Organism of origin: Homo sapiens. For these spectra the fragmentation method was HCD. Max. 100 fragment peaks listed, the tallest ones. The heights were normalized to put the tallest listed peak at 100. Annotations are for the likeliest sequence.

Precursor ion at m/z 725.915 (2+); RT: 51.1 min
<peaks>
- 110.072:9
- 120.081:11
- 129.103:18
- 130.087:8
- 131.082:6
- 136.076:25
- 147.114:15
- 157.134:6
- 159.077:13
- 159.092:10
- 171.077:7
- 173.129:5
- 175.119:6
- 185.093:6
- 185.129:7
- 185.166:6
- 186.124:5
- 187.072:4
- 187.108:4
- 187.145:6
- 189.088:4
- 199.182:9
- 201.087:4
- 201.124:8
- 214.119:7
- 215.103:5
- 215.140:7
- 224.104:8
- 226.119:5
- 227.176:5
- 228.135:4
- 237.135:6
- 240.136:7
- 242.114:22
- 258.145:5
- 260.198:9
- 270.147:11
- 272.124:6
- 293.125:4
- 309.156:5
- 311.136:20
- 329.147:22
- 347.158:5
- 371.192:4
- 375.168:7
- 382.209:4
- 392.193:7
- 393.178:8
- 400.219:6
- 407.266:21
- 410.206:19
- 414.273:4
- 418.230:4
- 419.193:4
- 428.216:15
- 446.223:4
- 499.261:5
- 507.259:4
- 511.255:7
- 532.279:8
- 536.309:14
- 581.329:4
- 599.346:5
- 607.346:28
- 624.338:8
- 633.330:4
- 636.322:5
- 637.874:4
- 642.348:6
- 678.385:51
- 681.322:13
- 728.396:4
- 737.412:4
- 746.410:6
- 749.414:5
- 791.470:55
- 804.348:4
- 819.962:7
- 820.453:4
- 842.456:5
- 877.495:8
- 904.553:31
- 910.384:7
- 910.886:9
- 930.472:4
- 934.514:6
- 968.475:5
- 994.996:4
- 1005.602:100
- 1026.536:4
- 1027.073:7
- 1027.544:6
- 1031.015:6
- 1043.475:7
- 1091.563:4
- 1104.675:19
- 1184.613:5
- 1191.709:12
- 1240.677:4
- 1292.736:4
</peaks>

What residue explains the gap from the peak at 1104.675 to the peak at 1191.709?
The gap comes to 87.034. The residue that fits is serine (S), residue mass 87.032.

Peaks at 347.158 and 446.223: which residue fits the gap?
The spacing comes out at 99.065. That corresponds to valine (V), residue mass 99.068.

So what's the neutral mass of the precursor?
1449.815 Da, i.e. (m/z − 1.00728) × 2.

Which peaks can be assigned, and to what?
m/z 147.114: y1 +K
m/z 260.198: y2 +L
m/z 407.266: y3 +F
m/z 536.309: y4 +E
m/z 607.346: y5 +A
m/z 678.385: y6 +A
m/z 791.470: y7 +L
m/z 904.553: y8 +L
m/z 1005.602: y9 +T
m/z 1104.675: y10 +V
m/z 1191.709: y11 +S
m/z 159.077: b2 +GT
m/z 347.158: b4 +TS
m/z 446.223: b5 +V
m/z 129.103: y1-H2O
m/z 130.087: y1-NH3
m/z 637.874: y12-H2O^2
m/z 242.114: b3-H2O
m/z 329.147: b4-H2O
m/z 428.216: b5-H2O
m/z 642.348: b7-H2O
m/z 131.082: a2
m/z 418.230: a5
m/z 157.134: int. LA-CO
m/z 171.077: int. TS-H2O
m/z 173.129: int. VT-CO
m/z 185.129: int. LA
m/z 187.108: int. SV
m/z 187.145: int. TL-CO
m/z 189.088: int. TS
m/z 199.182: int. LL-CO
m/z 201.087: int. AE
m/z 201.124: int. VT
m/z 215.140: int. TL
m/z 227.176: int. LL
m/z 272.124: int. AAE
m/z 419.193: int. AAEF
m/z 120.081: Imm-F

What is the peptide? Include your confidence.
GTTSVTLLAAEFLK
P(correct): 0.99

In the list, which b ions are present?
b2, b4 and b5.